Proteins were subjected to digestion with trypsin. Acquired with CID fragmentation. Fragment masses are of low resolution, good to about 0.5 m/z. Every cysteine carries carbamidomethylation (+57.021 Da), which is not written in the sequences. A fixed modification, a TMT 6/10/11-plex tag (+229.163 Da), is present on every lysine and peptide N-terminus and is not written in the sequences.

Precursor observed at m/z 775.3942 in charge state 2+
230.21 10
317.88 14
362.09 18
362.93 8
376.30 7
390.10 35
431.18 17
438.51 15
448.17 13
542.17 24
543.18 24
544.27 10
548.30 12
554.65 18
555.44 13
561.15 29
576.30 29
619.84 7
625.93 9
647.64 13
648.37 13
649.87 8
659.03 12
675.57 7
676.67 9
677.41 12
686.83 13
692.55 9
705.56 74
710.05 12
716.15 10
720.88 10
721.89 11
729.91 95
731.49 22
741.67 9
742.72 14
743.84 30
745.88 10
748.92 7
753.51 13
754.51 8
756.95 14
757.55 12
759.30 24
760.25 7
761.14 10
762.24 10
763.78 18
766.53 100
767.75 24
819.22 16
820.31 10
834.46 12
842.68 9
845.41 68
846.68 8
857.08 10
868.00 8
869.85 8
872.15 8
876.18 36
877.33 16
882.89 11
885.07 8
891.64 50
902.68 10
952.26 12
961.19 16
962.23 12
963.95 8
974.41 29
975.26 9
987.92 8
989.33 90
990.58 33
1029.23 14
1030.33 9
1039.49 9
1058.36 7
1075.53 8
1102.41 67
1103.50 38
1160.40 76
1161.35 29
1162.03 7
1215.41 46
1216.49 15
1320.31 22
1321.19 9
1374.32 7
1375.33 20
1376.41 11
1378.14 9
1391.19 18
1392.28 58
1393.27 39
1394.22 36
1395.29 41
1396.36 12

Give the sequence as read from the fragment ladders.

The precursor ion (m/z 775.3942, charge 2+) has a neutral mass of 1548.774 Da.

The y ladder begins at 19.018 (water plus a proton) and is read from the C-terminus:
y 448.17: +429.15 = a gap, left open
y 561.15: +112.98 = L/I
y 731.49: +170.34 = a gap that may be A + V, or G + L/I (this step gives no order)
y 845.41: +113.92 = N
y 974.41: +129.00 = E
y 1160.40: +185.99 = W
Gap between the last y ion and the whole peptide (MH+): 389.38 = C(+57.02) with the terminal +229.16

b ladder (N-terminus first), start = proton (1.007):
b1 390.10: +389.09 = C(+57.02) with the terminal +229.16
b2 576.30: +186.20 = W
b4 819.22: +242.92 = a gap that may be D + Q, or E + N, or G + W, or R + S (this step gives no order)
b5 876.18: +56.96 = G
b6 989.33: +113.15 = L/I
b7 1102.41: +113.08 = L/I
b8 1215.41: +113.00 = L/I
Remainder from the last b ion to MH+ minus water: 316.36 = a gap that may be C(+57.02) + R (this step gives no order)

What the steps support is CWENGLLL[gap 316.36]; they leave the rest open. Read L as L or I.

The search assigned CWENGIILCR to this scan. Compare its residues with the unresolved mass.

The gap of 316.36 is C(+57.02)R, calculated 316.132.
Calculated mass 1548.774 Da; observed 1548.774 Da.

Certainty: 0.99
Assignments: 362.09 [a1], 390.10 [b1], 448.17 [y3], 548.30 [a2], 561.15 [y4], 576.30 [b2], 731.49 [y6], 766.53 [precursor-18(2+)], 819.22 [b4], 820.31 [b4 M+1], 845.41 [y7], 876.18 [b5], 877.33 [b5 M+1], 974.41 [y8], 975.26 [y8 M+1], 989.33 [b6], 1102.41 [b7], 1103.50 [b7 M+1], 1160.40 [y9], 1161.35 [y9 M+1], 1215.41 [b8], 1216.49 [b8 M+1]